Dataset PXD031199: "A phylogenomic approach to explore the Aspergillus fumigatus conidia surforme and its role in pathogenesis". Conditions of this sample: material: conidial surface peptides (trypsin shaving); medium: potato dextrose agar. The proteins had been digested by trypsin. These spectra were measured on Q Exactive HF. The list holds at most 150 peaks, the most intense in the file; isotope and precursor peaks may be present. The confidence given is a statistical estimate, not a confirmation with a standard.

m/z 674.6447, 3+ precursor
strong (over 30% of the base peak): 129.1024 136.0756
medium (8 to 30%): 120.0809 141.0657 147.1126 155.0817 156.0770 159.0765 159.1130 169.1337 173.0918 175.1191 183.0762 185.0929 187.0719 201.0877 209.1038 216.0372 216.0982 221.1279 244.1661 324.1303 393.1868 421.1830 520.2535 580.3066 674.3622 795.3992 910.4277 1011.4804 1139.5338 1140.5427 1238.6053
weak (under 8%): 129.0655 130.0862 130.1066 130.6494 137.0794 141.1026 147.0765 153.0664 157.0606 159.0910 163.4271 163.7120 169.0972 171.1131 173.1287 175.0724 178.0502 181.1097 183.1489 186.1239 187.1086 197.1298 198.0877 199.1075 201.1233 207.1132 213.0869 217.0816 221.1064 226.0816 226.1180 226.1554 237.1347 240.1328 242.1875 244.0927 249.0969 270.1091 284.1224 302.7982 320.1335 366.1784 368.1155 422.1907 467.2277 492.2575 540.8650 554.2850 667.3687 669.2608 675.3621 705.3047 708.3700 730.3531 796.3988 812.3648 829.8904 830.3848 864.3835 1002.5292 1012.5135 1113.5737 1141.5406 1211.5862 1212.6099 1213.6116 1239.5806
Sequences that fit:
1. EAYPGEHVQTDSQIREY (0.99)
Modified residues: none | Formula: C87H128N24O32 | Matched intensity: 37% | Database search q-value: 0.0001 | Observed mass: 2020.912 Da | Termini: one end was not made by the enzyme
Ion assignments: 467.2277 is y3 | 580.3066 is y4 | 708.3700 is y5 | 795.3992 is y6 | 910.4277 is y7 | 1011.4804 is y8 | 1139.5338 is y9 | 1238.6053 is y10 | 829.8904 is y14(2+) | 201.0877 is b2 | 183.0762 is b2-H2O | 173.0918 is a2 | 284.1224 is internal PGE | 324.1303 is internal GEH | 366.1784 is internal EHV | 421.1830 is internal PGEH | 520.2535 is internal PGEHV | 136.0756 is immonium Y | 137.0794 is immonium Y+i | 422.1907 is internal PGEH+i | 796.3988 is y6+i | 830.3848 is y14(2+)+i | 1140.5427 is y9+i | 1141.5406 is y9+2i